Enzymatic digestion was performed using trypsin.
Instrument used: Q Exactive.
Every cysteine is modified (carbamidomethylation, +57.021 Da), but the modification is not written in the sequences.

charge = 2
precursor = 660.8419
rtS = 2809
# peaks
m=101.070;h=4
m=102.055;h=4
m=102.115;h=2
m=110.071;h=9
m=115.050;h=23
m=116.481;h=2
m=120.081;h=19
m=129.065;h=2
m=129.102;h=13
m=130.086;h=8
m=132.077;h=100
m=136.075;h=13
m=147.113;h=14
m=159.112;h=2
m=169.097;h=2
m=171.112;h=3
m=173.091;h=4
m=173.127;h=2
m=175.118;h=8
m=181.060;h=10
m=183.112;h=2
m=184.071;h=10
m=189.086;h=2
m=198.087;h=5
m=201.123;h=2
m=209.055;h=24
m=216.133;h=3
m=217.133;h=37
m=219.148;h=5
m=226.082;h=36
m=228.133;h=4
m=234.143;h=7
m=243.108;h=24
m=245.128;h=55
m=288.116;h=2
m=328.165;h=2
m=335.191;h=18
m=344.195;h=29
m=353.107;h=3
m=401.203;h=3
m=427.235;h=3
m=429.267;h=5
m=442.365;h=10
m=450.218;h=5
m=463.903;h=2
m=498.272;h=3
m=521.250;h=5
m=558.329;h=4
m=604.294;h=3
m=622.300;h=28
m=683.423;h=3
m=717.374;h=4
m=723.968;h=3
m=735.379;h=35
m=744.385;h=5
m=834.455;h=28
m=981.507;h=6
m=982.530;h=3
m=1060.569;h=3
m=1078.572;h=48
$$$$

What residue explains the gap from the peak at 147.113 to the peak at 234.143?
A gap of 87.030 fits serine (S), residue mass 87.032.

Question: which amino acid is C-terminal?
Lysine (K).

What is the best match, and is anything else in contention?
NQPFVLTADTSK
ID confidence: confident

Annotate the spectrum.
Imm-Q (101.07); Imm-F (120.08); y1-H2O (129.10); y1-NH3 (130.09); y1 (147.11); int(TA) (173.09); int(TS) (189.09); y2-H2O (216.13); int(PF-CO) (217.13); b2-NH3 (226.08); y2 (234.14); b2 (243.11); int(PF) (245.13); int(TAD) (288.12); y3 (335.19); int(PFV) (344.20); int(LTAD) (401.20); y4 (450.22); y5 (521.25); int(PFVLT) (558.33); y6-H2O (604.29); y6 (622.30); y7-H2O (717.37); y7 (735.38); y8 (834.46); y9 (981.51); y10-H2O (1060.57); y10 (1078.57)